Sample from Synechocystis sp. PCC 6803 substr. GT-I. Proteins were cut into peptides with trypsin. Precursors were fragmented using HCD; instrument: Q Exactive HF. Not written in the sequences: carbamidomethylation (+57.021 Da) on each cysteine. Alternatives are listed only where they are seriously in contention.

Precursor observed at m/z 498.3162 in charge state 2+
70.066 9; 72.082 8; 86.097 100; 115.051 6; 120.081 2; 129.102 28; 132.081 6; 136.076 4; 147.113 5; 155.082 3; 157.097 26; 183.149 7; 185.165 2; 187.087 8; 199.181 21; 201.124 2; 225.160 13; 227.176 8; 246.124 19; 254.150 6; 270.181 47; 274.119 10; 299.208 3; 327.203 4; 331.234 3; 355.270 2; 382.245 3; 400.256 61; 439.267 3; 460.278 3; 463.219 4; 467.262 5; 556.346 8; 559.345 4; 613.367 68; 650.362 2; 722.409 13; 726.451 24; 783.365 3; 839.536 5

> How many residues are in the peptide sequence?
11 residues.

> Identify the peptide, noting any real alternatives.
GVLLGGVPGVK
Conf.: 99%

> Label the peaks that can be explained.
mz,ion
70.066,imm P
72.082,imm V
86.097,imm L/I
115.051,internal-GG
129.102,a2
147.113,y1
155.082,internal-PG
157.097,b2
199.181,internal-LL-28
227.176,internal-LL
254.150,internal-GVP
270.181,b3
327.203,internal-LGGV
382.245,y4-18
400.256,y4
556.346,y6
613.367,y7
726.451,y8
839.536,y9

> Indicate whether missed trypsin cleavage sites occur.
Missed sites: 0.